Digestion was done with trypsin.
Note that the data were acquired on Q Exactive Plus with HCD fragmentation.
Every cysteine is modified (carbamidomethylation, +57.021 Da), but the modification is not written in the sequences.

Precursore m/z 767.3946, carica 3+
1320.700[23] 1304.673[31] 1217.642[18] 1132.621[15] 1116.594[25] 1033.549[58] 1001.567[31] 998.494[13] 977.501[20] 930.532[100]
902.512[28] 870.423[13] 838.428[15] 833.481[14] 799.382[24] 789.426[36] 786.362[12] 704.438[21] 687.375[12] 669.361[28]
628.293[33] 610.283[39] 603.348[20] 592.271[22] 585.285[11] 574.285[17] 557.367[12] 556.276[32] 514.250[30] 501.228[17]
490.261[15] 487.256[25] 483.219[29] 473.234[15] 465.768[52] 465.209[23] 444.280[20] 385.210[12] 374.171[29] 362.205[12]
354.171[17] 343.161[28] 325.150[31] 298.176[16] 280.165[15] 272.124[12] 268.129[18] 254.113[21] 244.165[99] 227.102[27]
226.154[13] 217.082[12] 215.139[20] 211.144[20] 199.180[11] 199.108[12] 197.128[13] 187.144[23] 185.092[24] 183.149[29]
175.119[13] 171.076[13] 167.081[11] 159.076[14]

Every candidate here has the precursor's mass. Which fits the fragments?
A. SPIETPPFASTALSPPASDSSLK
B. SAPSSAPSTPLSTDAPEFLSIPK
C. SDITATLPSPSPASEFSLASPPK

Pick B, SAPSSAPSTPLSTDAPEFLSIPK. Matches (b and y ions) = 3 for A, 15 for B and 1 for C.

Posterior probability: 99%
Ions assigned: 930.532 [y8], 244.165 [y2], 465.768 [y8(2+)], 1304.673 [y12], 325.150 [b4-18], 1001.567 [y9], 514.250 [internal PLSTD], 374.171 [internal PEF], 483.219 [b6-18], 343.161 [b4], 1116.594 [y10], 487.256 [internal PEFL], 704.438 [y6], 254.113 [internal PSS-18], 444.280 [y4], 1217.642 [y11], 501.228 [b6], 574.285 [internal PEFLS], 298.176 [internal PLS], 280.165 [internal PLS-18], 473.234 [a6], 833.481 [y7], 159.076 [b2], 226.154 [y2-18], 272.124 [internal PSS], 687.375 [internal PEFLSI], 786.362 [b9], 557.367 [y5], 585.285 [internal PLSTDA]